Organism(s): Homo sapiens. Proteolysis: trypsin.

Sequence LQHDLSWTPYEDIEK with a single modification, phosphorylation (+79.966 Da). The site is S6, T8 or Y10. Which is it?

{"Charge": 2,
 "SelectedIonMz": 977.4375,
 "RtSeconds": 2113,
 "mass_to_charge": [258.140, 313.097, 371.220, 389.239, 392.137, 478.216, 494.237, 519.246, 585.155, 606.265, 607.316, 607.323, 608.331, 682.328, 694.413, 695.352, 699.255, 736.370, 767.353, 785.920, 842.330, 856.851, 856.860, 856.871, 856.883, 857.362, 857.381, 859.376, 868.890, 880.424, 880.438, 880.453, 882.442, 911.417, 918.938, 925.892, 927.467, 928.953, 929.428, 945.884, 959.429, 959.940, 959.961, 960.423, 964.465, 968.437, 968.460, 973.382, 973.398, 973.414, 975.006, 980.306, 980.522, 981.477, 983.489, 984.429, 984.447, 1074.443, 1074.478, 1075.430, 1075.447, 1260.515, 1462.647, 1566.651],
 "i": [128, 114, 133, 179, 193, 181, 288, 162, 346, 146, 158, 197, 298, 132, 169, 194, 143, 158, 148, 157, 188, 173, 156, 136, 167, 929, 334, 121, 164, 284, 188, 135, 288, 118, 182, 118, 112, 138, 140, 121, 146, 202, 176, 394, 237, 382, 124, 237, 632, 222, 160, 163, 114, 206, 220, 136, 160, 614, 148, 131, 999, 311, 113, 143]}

Supporting ion data: y(7) at 973.398 and b(8) at 981.477. Fit: Y10, not T8. The assignment to Y10 agrees with y(7) at 973.398, y(8) at 1074.443 and y(9) at 1260.515, while the assignment to S6 does not. Y10 bears the modification, and the peptide is LQHDLSWTPY[Phospho]EDIEK.

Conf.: 99%
Ion assignments:
m/z 258.140: y(2)-H2O
m/z 389.239: y(3)
m/z 494.237: b(4)
m/z 607.323: b(5)
m/z 856.860: y(13)++
m/z 880.438: b(7)
m/z 964.465: b(8)-NH3
m/z 968.437: prec-H2O++
m/z 973.398: y(7)
m/z 981.477: b(8)
m/z 1074.443: y(8)
m/z 1260.515: y(9)